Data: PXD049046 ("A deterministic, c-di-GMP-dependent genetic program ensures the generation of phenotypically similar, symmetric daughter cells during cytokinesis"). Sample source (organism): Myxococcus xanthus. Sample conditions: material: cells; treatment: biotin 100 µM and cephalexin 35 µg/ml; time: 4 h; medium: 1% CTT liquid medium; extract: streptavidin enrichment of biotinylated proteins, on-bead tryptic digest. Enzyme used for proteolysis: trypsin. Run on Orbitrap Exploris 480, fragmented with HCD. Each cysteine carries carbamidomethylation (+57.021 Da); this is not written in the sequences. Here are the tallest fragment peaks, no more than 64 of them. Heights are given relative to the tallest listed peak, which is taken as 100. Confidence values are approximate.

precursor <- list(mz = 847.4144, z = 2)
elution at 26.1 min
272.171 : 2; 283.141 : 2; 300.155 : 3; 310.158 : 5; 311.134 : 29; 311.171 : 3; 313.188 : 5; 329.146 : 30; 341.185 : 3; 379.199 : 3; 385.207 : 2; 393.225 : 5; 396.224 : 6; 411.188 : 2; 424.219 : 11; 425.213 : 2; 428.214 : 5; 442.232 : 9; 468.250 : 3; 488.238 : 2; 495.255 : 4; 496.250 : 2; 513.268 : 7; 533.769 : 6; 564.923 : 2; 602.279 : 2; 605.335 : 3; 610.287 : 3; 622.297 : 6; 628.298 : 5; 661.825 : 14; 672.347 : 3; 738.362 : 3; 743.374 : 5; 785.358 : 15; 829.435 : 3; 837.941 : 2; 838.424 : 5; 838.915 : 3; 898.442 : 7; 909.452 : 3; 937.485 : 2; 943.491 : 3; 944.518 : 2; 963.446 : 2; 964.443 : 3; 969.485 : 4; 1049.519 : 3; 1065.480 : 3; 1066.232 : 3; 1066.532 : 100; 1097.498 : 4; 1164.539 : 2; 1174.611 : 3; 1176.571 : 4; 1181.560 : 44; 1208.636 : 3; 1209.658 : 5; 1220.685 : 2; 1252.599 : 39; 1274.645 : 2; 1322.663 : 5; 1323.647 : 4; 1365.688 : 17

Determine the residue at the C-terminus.
Arginine (R).

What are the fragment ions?
- y3, 393.225
- y5, 622.297
- y6, 785.358
- y7, 898.442
- y8, 969.485
- y9, 1066.532
- y9²⁺, 533.769
- y10, 1181.560
- y11, 1252.599
- y12, 1365.688
- b3, 329.146
- b4, 442.232
- b5, 513.268
- b6, 628.298
- y10-NH3, 1164.539
- y13-H2O²⁺, 738.362
- b3-H2O, 311.134
- b4-H2O, 424.219
- b5-H2O, 495.255
- b6-H2O, 610.287
- internal LAD, 300.155
- internal AQL, 313.188
- internal QLAD, 428.214

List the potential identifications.
EAQLADPALYNDFAR
P(correct): 99%
Close rivals: none